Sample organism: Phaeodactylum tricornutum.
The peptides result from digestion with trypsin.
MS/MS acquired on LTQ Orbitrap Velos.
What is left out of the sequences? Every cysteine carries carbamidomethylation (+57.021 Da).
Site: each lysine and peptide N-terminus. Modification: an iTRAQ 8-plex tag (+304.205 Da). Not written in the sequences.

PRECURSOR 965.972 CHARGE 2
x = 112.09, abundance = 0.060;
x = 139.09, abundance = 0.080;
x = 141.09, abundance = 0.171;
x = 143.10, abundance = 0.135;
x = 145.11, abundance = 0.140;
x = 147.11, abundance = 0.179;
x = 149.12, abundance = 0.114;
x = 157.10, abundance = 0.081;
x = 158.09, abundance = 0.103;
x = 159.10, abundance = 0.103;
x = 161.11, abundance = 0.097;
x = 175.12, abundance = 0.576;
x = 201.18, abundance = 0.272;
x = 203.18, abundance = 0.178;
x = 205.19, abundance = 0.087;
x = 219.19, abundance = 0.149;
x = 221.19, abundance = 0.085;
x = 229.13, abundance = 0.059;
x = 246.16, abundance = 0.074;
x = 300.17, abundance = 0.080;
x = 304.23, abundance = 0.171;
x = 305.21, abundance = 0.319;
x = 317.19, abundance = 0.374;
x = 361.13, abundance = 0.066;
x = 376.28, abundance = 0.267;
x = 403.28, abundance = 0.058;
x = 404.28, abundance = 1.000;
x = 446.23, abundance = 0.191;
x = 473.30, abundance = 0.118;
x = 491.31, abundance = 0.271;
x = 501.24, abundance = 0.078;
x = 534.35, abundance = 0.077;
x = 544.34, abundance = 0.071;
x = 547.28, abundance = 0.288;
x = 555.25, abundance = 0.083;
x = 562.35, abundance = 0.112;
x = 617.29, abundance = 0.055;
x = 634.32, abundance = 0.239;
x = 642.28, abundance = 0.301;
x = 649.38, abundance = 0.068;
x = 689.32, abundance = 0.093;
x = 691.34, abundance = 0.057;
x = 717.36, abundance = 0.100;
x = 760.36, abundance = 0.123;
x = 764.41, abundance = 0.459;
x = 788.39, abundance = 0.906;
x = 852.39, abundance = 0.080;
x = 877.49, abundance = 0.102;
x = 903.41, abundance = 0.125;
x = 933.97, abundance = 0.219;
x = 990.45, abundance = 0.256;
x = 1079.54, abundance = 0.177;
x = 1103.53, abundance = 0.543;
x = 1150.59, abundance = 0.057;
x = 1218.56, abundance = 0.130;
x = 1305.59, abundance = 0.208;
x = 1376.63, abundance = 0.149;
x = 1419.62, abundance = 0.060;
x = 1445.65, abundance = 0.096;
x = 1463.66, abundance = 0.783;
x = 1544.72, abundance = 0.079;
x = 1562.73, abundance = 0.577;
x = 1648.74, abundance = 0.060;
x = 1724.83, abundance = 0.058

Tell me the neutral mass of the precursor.
1929.929 Da, i.e. (m/z − 1.00728) × 2.

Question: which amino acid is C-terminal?
Arginine [R].

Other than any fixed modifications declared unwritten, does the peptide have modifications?
Yes, modified as follows: oxidation on M10.

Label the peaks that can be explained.
175.12 y1
246.16 y2
317.19 y3
446.23 y4
547.28 y5
634.32 y6
852.39 y8
404.28 b1
491.31 b2
562.35 b3
649.38 b4
764.41 b5
877.49 b6
1079.54 b8
1150.59 b9
158.09 y1-NH3
229.13 y2-NH3
300.17 y3-NH3
617.29 y6-NH3
788.39 y8-CH4SO
903.41 y9-CH4SO
990.45 y10-CH4SO
1103.53 y11-CH4SO
1218.56 y12-CH4SO
1305.59 y13-CH4SO
1376.63 y14-CH4SO
1463.66 y15-CH4SO
473.30 b2-H2O
544.34 b3-H2O
376.28 a1
534.35 a3
933.97 parent-CH4SO²⁺
361.13 SASD internal
112.09 R-NH3 immonium

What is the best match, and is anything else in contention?
  VSASDISDAM[Oxidation]STEAAR - 0.99

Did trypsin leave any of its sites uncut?
No missed cleavages.

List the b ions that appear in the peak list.
b1, b2, b3, b4, b5, b6, b8 and b9.

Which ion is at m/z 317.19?
You are looking at y3 at m/z 317.19, which corresponds to the last 3 residues (AAR), charge 1+.